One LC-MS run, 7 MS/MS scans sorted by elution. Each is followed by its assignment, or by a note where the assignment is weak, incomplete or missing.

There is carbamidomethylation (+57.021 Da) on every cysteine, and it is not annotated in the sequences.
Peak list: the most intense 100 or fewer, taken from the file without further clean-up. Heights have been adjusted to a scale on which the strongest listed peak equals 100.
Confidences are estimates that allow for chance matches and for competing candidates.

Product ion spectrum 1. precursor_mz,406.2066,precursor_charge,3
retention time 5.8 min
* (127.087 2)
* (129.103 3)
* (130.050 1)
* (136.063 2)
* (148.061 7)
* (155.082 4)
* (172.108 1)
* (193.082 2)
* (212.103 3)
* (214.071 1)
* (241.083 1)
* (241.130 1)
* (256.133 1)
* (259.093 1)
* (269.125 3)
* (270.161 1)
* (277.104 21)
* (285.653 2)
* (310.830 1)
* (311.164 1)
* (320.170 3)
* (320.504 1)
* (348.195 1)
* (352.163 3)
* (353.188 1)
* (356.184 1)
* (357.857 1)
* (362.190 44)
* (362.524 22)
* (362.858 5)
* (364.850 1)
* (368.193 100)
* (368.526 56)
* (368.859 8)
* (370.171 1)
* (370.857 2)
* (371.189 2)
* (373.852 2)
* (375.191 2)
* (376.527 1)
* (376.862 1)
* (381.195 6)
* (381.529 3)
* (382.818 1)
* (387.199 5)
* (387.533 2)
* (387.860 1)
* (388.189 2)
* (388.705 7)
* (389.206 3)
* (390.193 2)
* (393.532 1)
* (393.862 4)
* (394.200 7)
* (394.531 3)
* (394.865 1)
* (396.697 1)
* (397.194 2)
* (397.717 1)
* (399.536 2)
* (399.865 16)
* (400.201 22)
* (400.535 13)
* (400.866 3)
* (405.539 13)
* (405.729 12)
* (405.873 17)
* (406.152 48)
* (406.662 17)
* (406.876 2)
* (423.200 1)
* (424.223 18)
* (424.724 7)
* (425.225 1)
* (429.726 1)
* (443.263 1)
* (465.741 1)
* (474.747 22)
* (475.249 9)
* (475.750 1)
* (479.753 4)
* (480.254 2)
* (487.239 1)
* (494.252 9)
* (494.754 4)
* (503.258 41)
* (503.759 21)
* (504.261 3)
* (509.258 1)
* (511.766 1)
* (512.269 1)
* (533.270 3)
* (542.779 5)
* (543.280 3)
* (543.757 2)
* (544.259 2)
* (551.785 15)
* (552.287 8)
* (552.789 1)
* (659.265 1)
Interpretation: GGPGTASRPSSSR (confidence 98%)
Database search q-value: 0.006
Matched peaks: 368.193: y11+++, 368.526: y11+++ 13C, 503.258: y10++, 400.201: p-H2O+++, 474.747: y9++, 503.759: y10++ 13C, 424.223: y8++, 551.785: y11++, 400.535: p-H2O+++ 13C, 494.252: y10-H2O++, 475.249: y9++ 13C, 552.287: y11++ 13C, 368.859: y11+++ 13C2, 424.724: y8++ 13C, 388.705: y7++, 542.779: y11-H2O++, 387.199: y12+++, 494.754: y10-H2O++ 13C, 212.103: b3, 400.866: p-H2O+++ 13C2, 533.270: y5, 352.163: b5-H2O, 269.125: b4, 543.280: y11-H2O++ 13C, 504.261: y10++ 13C2, 389.206: y7++ 13C, 387.533: y12+++ 13C, 552.789: y11++ 13C2, 465.741: y9-H2O++, 370.171: b5, 241.130: a4, 423.200: b6-H2O, 475.750: y9++ 13C2, 425.225: y8++ 13C2

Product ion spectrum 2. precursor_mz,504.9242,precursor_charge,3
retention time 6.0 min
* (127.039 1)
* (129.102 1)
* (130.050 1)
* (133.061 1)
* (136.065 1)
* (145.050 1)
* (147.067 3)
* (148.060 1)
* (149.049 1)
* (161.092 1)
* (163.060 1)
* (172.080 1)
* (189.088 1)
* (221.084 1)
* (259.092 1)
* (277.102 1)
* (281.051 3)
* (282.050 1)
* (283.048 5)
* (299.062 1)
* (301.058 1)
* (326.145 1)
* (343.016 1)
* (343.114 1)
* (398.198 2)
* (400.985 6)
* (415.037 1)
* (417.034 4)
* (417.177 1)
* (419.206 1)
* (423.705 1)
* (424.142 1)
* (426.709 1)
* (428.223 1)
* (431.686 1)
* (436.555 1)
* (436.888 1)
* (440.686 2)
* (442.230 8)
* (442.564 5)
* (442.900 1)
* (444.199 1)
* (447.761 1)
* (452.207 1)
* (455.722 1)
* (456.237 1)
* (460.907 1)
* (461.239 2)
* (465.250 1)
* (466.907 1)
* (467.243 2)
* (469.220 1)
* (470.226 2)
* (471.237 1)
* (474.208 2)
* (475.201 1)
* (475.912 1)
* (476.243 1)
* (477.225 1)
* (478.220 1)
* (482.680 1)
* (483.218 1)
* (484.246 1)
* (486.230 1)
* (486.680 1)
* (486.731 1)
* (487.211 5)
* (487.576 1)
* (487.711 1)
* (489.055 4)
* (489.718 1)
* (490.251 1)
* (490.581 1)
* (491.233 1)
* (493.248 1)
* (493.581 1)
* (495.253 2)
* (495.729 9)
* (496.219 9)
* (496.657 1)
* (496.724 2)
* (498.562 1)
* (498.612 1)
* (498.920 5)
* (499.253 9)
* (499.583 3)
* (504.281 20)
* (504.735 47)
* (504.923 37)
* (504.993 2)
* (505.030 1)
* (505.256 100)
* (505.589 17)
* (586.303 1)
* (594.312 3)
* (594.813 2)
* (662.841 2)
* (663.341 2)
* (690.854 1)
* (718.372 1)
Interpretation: STHGKFHGTVKAEN (confidence 98%)
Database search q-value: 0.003
Matched peaks: 504.923: p+++, 499.253: p-NH3+++, 442.230: y12+++, 498.920: p-H2O+++, 442.564: y12+++ 13C, 594.312: y11++, 499.583: p-NH3+++ 13C, 662.841: y12++, 398.198: b7++, 663.341: y12++ 13C, 594.813: y11++ 13C, 461.239: y4, 189.088: b2, 133.061: y1, 161.092: a2, 326.145: b3, 493.248: b5-H2O, 718.372: y7, 426.709: b8++, 442.900: y12+++ 13C2, 690.854: b13++, 476.243: y13+++ 13C, 475.912: y13+++, 428.223: y8++

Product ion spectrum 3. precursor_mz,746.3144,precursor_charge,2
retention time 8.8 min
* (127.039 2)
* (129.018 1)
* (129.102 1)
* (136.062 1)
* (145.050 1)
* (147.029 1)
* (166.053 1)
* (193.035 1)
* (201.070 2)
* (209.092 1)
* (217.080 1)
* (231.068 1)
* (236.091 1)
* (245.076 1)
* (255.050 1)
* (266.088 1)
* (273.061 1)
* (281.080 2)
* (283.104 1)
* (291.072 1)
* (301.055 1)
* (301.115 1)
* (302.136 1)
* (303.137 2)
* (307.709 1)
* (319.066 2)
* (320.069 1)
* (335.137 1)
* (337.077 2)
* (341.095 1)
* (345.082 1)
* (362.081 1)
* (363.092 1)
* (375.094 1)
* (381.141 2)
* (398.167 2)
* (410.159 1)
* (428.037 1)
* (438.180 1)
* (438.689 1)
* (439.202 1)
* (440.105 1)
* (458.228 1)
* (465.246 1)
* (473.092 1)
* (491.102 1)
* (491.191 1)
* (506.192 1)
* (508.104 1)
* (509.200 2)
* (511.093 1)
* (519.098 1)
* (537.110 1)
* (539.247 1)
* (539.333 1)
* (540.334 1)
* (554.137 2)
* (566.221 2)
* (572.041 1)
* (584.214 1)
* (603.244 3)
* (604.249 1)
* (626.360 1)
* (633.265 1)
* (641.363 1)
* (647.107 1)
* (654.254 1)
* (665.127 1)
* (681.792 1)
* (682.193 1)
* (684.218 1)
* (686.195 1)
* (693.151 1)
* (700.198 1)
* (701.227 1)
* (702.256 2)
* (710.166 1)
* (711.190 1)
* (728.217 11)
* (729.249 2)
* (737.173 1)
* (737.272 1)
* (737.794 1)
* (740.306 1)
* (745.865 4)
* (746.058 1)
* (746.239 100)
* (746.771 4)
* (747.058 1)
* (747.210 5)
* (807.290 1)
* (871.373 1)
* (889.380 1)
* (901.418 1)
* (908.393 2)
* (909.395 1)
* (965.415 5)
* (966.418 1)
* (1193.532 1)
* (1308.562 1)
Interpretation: EPGDQGPAHPPGADM[+15.9949] (confidence 99%)
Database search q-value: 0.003
Matched peaks: 965.415: y10, 603.244: y6, 908.393: y9, 566.221: b6-H2O, 381.141: b4-H2O, 398.167: internal-PGDQ, 509.200: b5-H2O, 281.080: y2, 737.794: p-NH3++, 166.053: y1, 209.092: b2-H2O, 740.306: y7, 604.249: y6 13C, 1193.532: b13-H2O, 506.192: y5, 1308.562: b14-H2O, 966.418: y10 13C, 909.395: y9 13C, 539.247: y6-CH4SO, 301.115: internal-GDQ, 217.080: y2-CH4SO, 871.373: b9-H2O, 681.792: y14++, 633.265: y13++, 901.418: y10-CH4SO, 889.380: b9

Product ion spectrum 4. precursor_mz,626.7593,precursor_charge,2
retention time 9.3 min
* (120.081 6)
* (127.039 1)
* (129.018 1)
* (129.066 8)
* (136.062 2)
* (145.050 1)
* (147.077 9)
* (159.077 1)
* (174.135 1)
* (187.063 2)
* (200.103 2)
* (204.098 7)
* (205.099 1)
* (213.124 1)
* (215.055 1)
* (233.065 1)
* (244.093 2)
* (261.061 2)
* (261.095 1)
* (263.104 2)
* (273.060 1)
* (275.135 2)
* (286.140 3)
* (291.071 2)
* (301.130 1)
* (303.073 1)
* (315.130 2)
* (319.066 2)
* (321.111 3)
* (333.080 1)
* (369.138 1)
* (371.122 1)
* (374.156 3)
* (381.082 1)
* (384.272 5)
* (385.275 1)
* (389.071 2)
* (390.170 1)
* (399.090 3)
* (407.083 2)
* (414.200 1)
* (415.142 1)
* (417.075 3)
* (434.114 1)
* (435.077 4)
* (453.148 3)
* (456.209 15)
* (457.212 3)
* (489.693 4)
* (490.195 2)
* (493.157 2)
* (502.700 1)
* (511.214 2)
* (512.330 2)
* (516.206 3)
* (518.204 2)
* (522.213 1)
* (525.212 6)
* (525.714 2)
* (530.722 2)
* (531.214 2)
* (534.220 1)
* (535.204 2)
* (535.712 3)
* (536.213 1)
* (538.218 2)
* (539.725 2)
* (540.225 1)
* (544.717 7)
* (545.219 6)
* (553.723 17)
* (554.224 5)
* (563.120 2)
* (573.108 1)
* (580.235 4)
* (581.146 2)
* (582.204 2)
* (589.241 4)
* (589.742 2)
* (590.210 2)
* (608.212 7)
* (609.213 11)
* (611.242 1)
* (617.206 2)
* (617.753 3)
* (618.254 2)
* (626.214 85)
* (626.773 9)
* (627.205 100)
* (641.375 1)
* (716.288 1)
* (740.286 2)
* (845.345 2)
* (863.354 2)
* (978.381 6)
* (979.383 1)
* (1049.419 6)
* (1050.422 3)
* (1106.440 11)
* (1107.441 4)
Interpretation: SDTHSSTFDAGAG (confidence 99%)
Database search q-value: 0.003
Matched peaks: 553.723: b11++, 1106.440: b11, 147.077: y2, 129.066: y2-H2O, 544.717: b11-H2O++, 204.098: y3, 1049.419: b10, 978.381: b9, 525.212: b10++, 120.081: immonium F, 545.219: b11-H2O++ 13C, 554.224: b11++ 13C, 1107.441: b11 13C, 589.241: b12++, 580.235: b12-H2O++, 489.693: b9++, 617.753: p-H2O++, 516.206: b10-H2O++, 1050.422: b10 13C, 589.742: b12++ 13C, 618.254: p-H2O++ 13C, 244.093: internal-DAG, 525.714: b10++ 13C, 863.354: b8, 200.103: internal-AGA, 845.345: b8-H2O, 315.130: internal-DAGA, 490.195: b9++ 13C, 275.135: y4, 979.383: b9 13C, 716.288: b7, 205.099: y3 13C

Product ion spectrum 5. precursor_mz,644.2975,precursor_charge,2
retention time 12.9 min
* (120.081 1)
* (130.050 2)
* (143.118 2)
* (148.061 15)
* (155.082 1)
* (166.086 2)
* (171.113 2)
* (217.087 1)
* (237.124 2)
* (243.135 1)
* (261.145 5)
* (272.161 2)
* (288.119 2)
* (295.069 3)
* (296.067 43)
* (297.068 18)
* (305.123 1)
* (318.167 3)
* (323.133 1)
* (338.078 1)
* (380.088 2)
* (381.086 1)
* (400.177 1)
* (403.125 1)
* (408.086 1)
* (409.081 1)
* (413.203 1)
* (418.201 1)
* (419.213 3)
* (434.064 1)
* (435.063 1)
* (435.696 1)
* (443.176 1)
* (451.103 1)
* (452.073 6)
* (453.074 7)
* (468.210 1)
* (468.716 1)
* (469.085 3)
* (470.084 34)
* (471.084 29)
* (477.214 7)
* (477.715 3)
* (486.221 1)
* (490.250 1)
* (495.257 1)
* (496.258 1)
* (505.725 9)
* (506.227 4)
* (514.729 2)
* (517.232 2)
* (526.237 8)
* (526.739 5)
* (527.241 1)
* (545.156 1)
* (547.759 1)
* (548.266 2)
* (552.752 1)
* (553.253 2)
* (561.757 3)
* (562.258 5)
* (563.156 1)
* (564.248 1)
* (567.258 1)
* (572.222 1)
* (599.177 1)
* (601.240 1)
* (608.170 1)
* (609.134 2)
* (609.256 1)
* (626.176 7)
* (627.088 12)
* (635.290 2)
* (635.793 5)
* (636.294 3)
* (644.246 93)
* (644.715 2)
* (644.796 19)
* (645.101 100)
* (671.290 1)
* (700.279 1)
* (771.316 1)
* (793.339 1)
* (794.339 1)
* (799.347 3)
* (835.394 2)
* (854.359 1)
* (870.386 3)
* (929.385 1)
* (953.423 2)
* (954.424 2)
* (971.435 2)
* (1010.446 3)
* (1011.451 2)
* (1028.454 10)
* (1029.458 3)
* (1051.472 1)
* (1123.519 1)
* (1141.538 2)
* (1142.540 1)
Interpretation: PGPKDGPGETDAF (confidence 90%)
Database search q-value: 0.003
Matched peaks: 526.237: b11++, 526.739: b11++ 13C, 561.757: b12++, 166.086: y1, 517.232: b11-H2O++, 237.124: y2, 635.290: p-H2O++, 835.394: b9, 552.752: b12-H2O++, 120.081: immonium F, 495.257: b5, 155.082: b2, 527.241: b11++ 13C2, 793.339: y8, 1051.472: b11, 496.258: b5 13C, 567.258: y11++, 418.201: b9++, 794.339: y8 13C

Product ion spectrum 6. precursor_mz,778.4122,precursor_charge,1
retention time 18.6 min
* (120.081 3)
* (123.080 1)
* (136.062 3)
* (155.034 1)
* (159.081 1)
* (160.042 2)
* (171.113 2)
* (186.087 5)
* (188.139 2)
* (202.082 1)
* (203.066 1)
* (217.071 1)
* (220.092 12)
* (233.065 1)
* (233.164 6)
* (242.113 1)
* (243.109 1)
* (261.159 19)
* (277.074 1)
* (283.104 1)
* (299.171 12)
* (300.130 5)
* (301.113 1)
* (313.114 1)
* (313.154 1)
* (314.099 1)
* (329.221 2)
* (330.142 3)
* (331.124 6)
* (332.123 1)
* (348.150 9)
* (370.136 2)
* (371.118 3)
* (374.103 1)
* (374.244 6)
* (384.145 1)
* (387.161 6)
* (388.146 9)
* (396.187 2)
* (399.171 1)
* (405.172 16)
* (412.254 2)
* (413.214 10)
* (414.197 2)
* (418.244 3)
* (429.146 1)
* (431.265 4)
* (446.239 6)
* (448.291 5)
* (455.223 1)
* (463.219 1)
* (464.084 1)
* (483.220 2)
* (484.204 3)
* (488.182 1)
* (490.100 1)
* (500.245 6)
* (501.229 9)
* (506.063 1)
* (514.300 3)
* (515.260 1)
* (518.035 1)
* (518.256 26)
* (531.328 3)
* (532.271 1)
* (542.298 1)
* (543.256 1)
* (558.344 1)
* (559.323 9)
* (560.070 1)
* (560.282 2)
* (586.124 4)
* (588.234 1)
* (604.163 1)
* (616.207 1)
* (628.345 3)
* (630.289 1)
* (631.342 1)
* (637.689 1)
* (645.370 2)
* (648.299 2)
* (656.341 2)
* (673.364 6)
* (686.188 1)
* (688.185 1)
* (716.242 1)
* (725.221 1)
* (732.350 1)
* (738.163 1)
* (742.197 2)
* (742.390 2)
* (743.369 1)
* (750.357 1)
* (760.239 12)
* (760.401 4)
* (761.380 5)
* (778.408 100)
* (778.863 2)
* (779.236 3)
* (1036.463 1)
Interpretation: FIINANS (confidence 55%); FLLNASN (confidence 15%); FLIGQGGS (confidence 10%)
Matched peaks for the leading candidate: 778.408: p, 518.256: y5, 261.159: b2, 405.172: y4, 299.171: internal-INA, 220.092: y2, 413.214: internal-INAN, 501.229: y5-NH3, 559.323: b5, 388.146: y4-NH3, 500.245: y5-H2O, 673.364: b6, 374.244: b3, 233.164: a2, 387.161: y4-H2O, 186.087: internal-NA, 300.130: internal-NAN, 761.380: p-NH3, 760.401: p-H2O, 120.081: immonium F, 531.328: a5, 645.370: a6, 656.341: b6-NH3, 412.254: internal-IINA, 202.082: y2-H2O, 631.342: y6, 542.298: b5-NH3

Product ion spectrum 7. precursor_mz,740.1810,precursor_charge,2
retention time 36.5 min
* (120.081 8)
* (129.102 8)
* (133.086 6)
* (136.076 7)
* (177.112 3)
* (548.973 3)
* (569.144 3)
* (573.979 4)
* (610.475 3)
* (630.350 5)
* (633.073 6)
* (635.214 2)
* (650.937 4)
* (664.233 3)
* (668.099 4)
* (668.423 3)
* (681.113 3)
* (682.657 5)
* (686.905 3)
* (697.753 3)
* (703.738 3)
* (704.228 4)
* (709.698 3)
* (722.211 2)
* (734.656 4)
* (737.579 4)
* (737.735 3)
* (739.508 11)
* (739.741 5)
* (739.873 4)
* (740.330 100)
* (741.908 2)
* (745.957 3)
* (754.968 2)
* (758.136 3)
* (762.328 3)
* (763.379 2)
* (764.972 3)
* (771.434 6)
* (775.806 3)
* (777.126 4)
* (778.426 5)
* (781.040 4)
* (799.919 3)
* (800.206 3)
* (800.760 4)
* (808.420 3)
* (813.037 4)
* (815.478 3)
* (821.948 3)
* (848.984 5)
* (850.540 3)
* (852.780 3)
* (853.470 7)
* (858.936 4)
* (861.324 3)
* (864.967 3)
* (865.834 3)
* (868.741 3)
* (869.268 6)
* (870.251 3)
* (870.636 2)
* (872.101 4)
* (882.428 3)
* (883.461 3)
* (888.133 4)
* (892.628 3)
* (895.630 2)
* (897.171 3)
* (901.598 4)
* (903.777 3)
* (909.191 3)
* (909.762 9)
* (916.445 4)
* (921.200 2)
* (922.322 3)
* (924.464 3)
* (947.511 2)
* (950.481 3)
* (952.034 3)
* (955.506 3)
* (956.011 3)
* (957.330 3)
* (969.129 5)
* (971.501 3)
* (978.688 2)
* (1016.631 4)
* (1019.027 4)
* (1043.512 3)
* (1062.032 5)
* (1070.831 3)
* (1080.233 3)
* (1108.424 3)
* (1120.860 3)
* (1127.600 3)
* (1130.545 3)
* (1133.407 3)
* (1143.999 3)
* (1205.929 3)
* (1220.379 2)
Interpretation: no peptide assigned

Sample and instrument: The specimen is from Homo sapiens. Experimental condition: strain: A375; material: melanoma cells; genotype: wild type; extract: MHC class I immunopeptides (mild acid elution); method: Orbitrap Astral, data dependent acquisition. There was no protease digestion in this experiment. Fragmentation technique: HCD.